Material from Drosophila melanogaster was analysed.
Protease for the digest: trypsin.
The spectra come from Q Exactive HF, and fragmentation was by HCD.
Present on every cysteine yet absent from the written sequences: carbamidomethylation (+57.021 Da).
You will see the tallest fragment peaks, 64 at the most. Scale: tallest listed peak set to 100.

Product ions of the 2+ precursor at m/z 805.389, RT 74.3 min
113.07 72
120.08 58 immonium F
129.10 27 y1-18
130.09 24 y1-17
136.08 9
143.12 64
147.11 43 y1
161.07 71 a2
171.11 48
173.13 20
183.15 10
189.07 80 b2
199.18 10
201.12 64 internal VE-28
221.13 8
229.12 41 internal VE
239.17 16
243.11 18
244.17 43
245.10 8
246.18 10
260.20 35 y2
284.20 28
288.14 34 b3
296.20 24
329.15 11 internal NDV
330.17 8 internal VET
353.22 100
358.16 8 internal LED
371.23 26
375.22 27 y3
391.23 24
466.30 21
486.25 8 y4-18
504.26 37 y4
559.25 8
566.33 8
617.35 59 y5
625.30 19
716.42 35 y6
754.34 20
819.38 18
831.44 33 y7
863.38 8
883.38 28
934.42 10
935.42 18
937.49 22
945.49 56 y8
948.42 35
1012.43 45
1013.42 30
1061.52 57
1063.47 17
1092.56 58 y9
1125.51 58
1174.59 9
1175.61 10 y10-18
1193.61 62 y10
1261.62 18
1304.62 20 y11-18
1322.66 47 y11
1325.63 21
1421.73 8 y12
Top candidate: GMVETFNDVLEDIK, 0.90
Molecular formula: C70H112N16O25S
Calculated mass: 1608.7705 Da
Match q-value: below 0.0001
Stretches of unproven order: G1-M2